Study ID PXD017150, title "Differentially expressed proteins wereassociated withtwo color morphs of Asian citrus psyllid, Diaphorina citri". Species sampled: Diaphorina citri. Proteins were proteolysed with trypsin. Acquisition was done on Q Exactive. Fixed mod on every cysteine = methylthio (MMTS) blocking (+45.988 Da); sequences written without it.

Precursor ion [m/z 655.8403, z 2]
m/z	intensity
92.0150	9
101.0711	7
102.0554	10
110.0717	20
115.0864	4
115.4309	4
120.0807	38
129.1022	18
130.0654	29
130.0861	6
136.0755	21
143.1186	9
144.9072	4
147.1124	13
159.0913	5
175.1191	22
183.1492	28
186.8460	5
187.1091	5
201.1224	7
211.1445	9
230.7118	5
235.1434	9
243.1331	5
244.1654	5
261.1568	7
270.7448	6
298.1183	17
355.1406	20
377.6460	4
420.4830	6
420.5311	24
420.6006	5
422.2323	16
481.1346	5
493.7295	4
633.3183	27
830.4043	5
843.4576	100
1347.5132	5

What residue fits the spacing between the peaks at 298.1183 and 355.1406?
With a residue mass of 57.0215, glycine (G) matches the gap of 57.0223.

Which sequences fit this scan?
[Gln->pyro-Glu]-QWGLPISELER
Confidence: very high
Also possible: none

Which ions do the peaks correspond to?
  101.07 Imm-Q
  102.06 Imm-E
  159.09 Imm-W
  175.12 y1
  298.12 b2
  355.14 b3
  422.23 y7^2
  633.32 y5
  843.46 y7